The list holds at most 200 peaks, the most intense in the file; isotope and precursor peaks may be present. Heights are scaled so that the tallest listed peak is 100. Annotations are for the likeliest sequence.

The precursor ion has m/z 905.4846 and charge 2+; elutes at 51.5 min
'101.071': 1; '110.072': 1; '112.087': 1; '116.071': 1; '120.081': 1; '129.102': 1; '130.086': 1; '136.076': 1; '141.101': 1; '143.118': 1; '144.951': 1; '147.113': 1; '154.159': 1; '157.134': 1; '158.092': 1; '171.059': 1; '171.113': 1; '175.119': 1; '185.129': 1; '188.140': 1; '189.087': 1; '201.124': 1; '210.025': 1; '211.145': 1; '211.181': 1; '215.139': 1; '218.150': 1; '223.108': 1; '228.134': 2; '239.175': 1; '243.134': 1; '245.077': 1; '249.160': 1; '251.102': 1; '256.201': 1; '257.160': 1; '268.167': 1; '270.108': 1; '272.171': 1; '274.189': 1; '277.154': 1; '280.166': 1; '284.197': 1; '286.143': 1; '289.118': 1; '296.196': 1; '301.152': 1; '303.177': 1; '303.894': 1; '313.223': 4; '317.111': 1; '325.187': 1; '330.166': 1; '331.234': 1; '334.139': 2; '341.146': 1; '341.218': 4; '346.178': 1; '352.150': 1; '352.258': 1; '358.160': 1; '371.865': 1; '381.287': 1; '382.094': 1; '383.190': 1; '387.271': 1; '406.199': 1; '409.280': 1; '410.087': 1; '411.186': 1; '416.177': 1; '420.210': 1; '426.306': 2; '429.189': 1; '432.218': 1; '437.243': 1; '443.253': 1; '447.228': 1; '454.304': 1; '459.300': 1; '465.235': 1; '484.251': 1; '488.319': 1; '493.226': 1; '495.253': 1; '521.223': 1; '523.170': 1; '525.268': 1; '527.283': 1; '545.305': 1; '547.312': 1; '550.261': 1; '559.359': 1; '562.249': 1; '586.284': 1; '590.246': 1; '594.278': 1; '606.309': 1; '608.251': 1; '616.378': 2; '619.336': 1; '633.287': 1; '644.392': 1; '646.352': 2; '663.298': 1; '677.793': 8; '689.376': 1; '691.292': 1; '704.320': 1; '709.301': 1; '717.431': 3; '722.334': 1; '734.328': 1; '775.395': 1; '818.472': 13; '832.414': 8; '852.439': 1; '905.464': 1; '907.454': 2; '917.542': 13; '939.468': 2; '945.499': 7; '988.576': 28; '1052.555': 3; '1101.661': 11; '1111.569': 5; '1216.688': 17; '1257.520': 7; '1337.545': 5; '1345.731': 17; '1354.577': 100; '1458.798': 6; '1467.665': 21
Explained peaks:
y1: 175.119
y2: 274.189
y3: 387.271
y4: 488.319
y5: 559.359
y6: 616.378
y7: 717.431
y8: 818.472
y9: 917.542
y10: 988.576
y11: 1101.661
y12: 1216.688
y13: 1345.731
b2: 189.087
b3: 352.150
b4: 465.235
b5: 594.278
b6: 709.301
y1-NH3: 158.092
y2-NH3: 257.160
b3-H2O: 334.139
b4-H2O: 447.228
b6-H2O: 691.292
a4: 437.243
int(IAV): 284.197
int(LED): 358.160
int(YLE): 406.199
int(SYLE): 493.226
int(YLED): 521.223
immonium R-NH3: 112.087
immonium Y: 136.076
Top candidate: TSYLEDIAVTTGATLVR (0.99)
Modified residues: none
Elemental formula: C79H132N20O28
Theoretical neutral mass: 1808.9520 Da
Precursor error: +1.5 ppm
Bond coverage: 15 of 16
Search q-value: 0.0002
Source protein: Uncharacterized protein (PPAR00522_LOCUS17685, A0A7S0VJG3)
Precursor neutral mass: 1808.955 Da
Order not fixed by the main ion series: T1-S2

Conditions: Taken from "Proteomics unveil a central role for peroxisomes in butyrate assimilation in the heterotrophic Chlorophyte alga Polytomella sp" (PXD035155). Material from Polytomella sp. SAG 198.80 was analysed. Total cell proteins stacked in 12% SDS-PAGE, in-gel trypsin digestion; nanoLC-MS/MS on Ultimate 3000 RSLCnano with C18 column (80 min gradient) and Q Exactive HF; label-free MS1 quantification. Sample conditions: strain: SAG 198.80; material: cells; medium: HAP medium with acetate (1 gC/L); time: exponential growth phase. The peptides result from digestion with trypsin. Run on Q Exactive HF.